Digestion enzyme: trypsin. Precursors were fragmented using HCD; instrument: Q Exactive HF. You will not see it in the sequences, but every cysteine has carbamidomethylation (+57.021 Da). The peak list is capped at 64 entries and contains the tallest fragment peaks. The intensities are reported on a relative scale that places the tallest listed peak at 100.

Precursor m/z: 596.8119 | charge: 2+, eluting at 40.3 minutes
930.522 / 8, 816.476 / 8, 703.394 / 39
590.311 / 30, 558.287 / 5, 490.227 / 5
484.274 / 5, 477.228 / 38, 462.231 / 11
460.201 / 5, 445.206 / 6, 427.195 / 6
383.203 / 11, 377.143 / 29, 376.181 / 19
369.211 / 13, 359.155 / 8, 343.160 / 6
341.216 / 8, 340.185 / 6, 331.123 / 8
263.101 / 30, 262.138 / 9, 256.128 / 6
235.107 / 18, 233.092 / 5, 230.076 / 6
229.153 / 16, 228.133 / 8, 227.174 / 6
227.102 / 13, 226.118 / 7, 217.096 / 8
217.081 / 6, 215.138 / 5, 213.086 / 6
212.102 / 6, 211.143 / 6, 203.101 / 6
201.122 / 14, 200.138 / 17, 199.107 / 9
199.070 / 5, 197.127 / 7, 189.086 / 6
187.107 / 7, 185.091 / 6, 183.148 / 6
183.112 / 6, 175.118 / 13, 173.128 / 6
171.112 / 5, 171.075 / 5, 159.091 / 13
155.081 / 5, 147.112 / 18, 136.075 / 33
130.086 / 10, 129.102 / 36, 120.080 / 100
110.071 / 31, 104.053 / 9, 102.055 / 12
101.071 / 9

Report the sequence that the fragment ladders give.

Since the precursor at m/z 596.8119 has charge 2+, its neutral mass is 1191.609 Da.

The y series goes from the C-terminus, and its starting value is water plus a proton (19.018):
y1 147.112: +128.094 = K
y2 262.138: +115.026 = D
y3 376.181: +114.043 = N
y4 477.228: +101.047 = T
y5 590.311: +113.083 = L/I
y6 703.394: +113.083 = L/I
y7 816.476: +113.082 = L/I
y8 930.522: +114.046 = N
MH+ exceeds the last y ion by 262.09, corresponding to a gap, perhaps D + F, or M + M

Series: b; read from: N-terminus; start: a proton (1.007):
b2 263.101: +262.094 = a gap, perhaps D + F, or M + M
b3 377.143: +114.042 = N
b4 490.227: +113.084 = L/I

Combined: [262.094 Da]NLLLTNDK. These steps give only the mass of each gap. L is written for L/I.

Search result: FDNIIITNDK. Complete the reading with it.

- FD: calculated 262.095, observed 262.094
The whole peptide comes to 1191.614 Da, against 1191.609 measured.

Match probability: 99%
Fragment matches: 120.080 -> imm. F, 129.102 -> y1-H2O, 130.086 -> y1-NH3, 147.112 -> y1, 197.127 -> int IT-H2O, 200.138 -> int NI-CO, 215.138 -> int IT, 227.174 -> int II, 228.133 -> int NI, 230.076 -> int DN, 235.107 -> a2, 262.138 -> y2, 263.101 -> b2, 331.123 -> int TND, 341.216 -> int NII, 343.160 -> int DNI, 359.155 -> y3-NH3, 376.181 -> y3, 377.143 -> b3, 460.201 -> y4-NH3, 462.231 -> a4, 477.228 -> y4, 490.227 -> b4, 590.311 -> y5, 703.394 -> y6, 816.476 -> y7, 930.522 -> y8